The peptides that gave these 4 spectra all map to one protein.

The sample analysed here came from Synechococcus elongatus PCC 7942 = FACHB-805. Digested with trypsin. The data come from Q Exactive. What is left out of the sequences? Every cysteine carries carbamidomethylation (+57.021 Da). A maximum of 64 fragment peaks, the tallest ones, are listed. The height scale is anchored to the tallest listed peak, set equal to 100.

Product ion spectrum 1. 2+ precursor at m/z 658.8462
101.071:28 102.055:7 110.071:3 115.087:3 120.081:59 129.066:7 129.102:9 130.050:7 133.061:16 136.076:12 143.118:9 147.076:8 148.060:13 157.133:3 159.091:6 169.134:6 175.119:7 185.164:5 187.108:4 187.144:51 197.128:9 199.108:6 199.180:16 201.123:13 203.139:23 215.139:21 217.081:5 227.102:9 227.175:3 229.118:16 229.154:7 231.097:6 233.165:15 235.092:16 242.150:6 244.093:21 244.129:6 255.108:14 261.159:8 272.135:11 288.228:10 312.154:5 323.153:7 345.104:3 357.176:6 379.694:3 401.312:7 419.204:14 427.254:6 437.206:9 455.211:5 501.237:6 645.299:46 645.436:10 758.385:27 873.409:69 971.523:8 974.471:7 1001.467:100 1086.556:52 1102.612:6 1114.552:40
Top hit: DRFPELDQLIA [99%]
Peak labels:
203.14,y2+
272.14,b2+
419.20,b3+
645.30,b5+
323.15,b5++
758.39,b6+
379.69,b6++
873.41,b7+
437.21,b7++
1001.47,b8+
501.24,b8++
1114.55,b9+
427.25,y4-NH3+
255.11,b2-NH3+
1086.56,a9+
199.11,internal PE-CO
199.18,internal LI-CO
201.12,internal LD-CO
227.10,internal PE
227.18,internal LI
229.12,internal LD
242.15,internal QL
244.09,internal DQ
357.18,internal LDQ
455.21,internal PELD
101.07,Q immonium
102.06,E immonium
120.08,F immonium

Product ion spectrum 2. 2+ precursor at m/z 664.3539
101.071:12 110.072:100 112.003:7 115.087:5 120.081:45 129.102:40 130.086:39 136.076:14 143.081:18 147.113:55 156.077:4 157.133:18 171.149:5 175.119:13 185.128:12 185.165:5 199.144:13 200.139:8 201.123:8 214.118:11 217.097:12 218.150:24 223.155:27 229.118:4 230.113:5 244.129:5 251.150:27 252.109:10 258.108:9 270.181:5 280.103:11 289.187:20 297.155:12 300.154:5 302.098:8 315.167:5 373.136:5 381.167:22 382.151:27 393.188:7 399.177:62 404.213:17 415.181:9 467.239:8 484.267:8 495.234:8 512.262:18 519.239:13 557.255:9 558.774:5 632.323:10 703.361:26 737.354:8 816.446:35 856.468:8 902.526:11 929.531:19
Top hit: FNHLIALDDAAK [99%]
Peak labels:
147.11,y1+
218.15,y2+
289.19,y3+
404.21,y4+
519.24,y5+
632.32,y6+
703.36,y7+
816.45,y8+
929.53,y9+
399.18,b3+
512.26,b4+
129.10,y1-H2O+
130.09,y1-NH3+
200.14,y2-H2O+
201.12,y2-NH3+
381.17,b3-H2O+
382.15,b3-NH3+
495.23,b4-NH3+
484.27,a4+
115.09,internal AA-CO
143.08,internal AA
157.13,internal IA-CO
185.13,internal IA
223.16,internal HL-CO
229.12,internal LD
251.15,internal HL
252.11,internal NH
258.11,internal DAA
300.15,internal ALD
302.10,internal DDA
373.14,internal DDAA
415.18,internal ALDD
110.07,H immonium
120.08,F immonium

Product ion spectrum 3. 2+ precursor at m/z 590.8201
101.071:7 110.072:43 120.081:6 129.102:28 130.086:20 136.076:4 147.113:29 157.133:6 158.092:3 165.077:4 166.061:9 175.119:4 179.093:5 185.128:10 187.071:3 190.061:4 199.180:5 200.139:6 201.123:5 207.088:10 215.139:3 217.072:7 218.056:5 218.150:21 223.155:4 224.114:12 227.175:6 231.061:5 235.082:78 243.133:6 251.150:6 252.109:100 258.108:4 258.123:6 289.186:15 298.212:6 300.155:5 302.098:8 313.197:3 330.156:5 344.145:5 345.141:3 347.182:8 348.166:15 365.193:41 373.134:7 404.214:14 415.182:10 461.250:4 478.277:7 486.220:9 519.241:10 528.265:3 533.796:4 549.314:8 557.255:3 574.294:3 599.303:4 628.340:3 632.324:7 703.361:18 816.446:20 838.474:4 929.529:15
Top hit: NHLIALDDAAK [99%]
Peak labels:
147.11,y1+
218.15,y2+
289.19,y3+
404.21,y4+
519.24,y5+
632.32,y6+
703.36,y7+
816.45,y8+
929.53,y9+
533.80,y10++
252.11,b2+
365.19,b3+
478.28,b4+
549.31,b5+
129.10,y1-H2O+
130.09,y1-NH3+
200.14,y2-H2O+
201.12,y2-NH3+
235.08,b2-NH3+
347.18,b3-H2O+
348.17,b3-NH3+
461.25,b4-NH3+
224.11,a2+
157.13,internal IA-CO
185.13,internal IA
187.07,internal DA
199.18,internal LI-CO
223.16,internal HL-CO
227.18,internal LI
231.06,internal DD
251.15,internal HL
258.11,internal DAA
298.21,internal LIA
300.16,internal ALD
302.10,internal DDA
344.15,internal LDD
373.13,internal DDAA
415.18,internal ALDD
110.07,H immonium

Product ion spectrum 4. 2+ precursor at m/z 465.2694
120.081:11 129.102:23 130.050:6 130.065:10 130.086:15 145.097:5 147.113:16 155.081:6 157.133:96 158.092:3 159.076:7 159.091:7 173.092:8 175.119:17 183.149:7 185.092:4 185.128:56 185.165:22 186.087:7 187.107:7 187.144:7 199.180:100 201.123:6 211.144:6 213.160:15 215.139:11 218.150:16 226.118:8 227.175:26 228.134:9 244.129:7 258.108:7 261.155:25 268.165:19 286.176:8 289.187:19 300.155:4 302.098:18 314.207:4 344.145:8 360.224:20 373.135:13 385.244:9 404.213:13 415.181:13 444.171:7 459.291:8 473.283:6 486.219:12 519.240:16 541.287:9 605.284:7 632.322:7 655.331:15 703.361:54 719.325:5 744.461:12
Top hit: LIALDDAAK [99%]
Peak labels:
147.11,y1+
218.15,y2+
289.19,y3+
404.21,y4+
519.24,y5+
632.32,y6+
703.36,y7+
227.18,b2+
129.10,y1-H2O+
130.09,y1-NH3+
201.12,y2-NH3+
199.18,a2+
258.11,internal DAA
300.16,internal ALD
302.10,internal DDA
344.15,internal LDD
373.14,internal DDAA
415.18,internal ALDD

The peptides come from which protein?
Photosystem II protein PsbQ (Synpcc7942_1678, Q31ML1).

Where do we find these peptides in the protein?
DRFPELDQLIA (85-95), FNHLIALDDAAK (141-152), NHLIALDDAAK (142-152), LIALDDAAK (144-152).

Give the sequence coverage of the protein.
Coverage by residue: 23 of 180 (13%).